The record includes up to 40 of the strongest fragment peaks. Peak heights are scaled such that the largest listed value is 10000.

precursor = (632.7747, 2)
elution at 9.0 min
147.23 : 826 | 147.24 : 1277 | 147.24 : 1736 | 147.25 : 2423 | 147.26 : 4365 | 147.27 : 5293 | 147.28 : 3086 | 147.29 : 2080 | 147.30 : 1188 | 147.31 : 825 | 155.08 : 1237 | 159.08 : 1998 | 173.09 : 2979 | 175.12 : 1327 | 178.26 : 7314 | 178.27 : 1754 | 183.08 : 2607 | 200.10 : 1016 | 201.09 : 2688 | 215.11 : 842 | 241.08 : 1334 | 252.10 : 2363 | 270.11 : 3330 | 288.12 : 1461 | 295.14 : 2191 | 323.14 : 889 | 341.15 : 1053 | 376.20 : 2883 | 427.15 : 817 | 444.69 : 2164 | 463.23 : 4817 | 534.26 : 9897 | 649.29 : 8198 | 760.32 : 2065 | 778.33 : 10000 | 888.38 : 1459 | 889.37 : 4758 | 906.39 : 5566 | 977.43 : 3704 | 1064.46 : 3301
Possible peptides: {"EASAQEDASGSGR": "firm, 99%"}
PTMs: none; Elemental formula: C47H77N17O24; Theoretical neutral mass: 1263.5327 Da; Precursor mass error: +1.7 ppm; Intensity explained: 62%; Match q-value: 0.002; From protein: Endoplasmic reticulum metallopeptidase 1 (Ermp1, A0A9J7FKD5); Location: 32-44; Taxon: Cricetulus griseus; Precursor neutral mass: 1263.535 Da
Peak annotations: 175.12 [y1+ +R] | 376.20 [y4+ +GSG] | 463.23 [y5+ +S] | 534.26 [y6+ +A] | 649.29 [y7+ +D] | 778.33 [y8+ +E] | 906.39 [y9+ +Q] | 977.43 [y10+ +A] | 1064.46 [y11+ +S] | 201.09 [b2+ +EA] | 288.12 [b3+ +S] | 215.11 [y2-NH3+] | 760.32 [y8-H2O+] | 888.38 [y9-H2O+] | 444.69 [y9-H2O++] | 183.08 [b2-H2O+] | 270.11 [b3-H2O+] | 341.15 [b4-H2O+] | 173.09 [a2+] | 159.08 [int. AS] | 200.10 [int. AQ]

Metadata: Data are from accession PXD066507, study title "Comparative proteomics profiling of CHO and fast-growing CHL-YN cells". This sample is of Cricetulus griseus origin. Conditions of this sample: tmt channels: CHO-K1-IgG cells, CHL-YN-IgG cells, lung tissue (triplicates); fraction: 24. Digestion enzyme: trypsin. Note that the data were acquired on Orbitrap Fusion Lumos with HCD fragmentation.